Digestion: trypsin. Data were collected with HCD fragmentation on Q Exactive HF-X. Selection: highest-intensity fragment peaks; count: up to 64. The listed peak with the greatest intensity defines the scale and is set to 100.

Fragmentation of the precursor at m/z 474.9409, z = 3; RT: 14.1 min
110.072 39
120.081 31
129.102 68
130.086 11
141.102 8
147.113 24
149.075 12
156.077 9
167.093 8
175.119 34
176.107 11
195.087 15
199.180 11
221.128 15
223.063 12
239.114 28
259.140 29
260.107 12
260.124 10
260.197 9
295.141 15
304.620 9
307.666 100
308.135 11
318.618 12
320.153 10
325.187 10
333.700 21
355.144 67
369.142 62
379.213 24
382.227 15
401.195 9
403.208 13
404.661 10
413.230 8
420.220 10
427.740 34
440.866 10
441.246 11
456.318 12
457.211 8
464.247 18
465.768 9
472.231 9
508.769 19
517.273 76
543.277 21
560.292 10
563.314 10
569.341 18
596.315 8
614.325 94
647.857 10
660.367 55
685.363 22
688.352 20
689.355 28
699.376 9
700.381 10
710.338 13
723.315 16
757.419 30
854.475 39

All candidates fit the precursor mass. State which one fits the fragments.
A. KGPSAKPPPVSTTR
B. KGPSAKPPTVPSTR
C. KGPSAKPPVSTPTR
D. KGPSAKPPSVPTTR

(A)

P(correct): 99%
Assigned peaks: 175.119 is y1 | 464.247 is y4 | 563.314 is y5 | 660.367 is y6 | 757.419 is y7 | 379.213 is y7(2+) | 854.475 is y8 | 427.740 is y8(2+) | 647.857 is y13(2+) | 441.246 is b5 | 221.128 is b5(2+) | 569.341 is b6 | 333.700 is b7(2+) | 382.227 is b8(2+) | 259.140 is y2-NH3 | 325.187 is b7-NH3(2+)